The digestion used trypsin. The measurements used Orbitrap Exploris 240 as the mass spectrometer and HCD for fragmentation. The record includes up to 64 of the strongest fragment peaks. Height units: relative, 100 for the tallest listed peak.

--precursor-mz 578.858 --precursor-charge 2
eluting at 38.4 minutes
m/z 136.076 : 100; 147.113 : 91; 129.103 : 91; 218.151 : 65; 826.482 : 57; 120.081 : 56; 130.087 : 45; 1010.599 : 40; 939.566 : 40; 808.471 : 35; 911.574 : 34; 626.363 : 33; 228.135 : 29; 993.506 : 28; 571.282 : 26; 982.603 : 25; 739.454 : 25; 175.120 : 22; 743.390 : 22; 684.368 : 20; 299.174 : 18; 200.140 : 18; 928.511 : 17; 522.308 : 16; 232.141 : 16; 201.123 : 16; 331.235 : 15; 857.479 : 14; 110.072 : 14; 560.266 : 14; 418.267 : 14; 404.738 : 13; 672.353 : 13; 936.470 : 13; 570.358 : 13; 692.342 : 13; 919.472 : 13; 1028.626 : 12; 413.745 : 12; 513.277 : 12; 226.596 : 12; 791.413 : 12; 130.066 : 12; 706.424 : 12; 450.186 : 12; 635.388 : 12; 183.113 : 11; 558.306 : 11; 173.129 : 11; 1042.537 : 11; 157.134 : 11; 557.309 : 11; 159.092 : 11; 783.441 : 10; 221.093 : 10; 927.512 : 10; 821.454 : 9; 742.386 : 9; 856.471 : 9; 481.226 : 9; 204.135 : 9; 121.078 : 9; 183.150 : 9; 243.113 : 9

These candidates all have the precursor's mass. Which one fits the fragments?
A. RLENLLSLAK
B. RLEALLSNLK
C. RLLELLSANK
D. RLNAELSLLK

A, sequence RLENLLSLAK. The counts of b and y ions that match are 11 for A, 2 for B, 2 for C and 2 for D.

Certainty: 0.99
Fragment matches:
| m/z | ion |
|---|---|
| 147.113 | y1 |
| 129.103 | y1-H2O |
| 218.151 | y2 |
| 826.482 | b7 |
| 130.087 | y1-NH3 |
| 1010.599 | b9 |
| 939.566 | b8 |
| 808.471 | b7-H2O |
| 911.574 | a8 |
| 626.363 | b5 |
| 982.603 | y9-H2O |
| 739.454 | b6 |
| 200.140 | y2-H2O |
| 201.123 | y2-NH3 |
| 331.235 | y3 |
| 418.267 | y4 |
| 404.738 | b7-H2O(2+) |
| 413.745 | b7(2+) |
| 513.277 | b4 |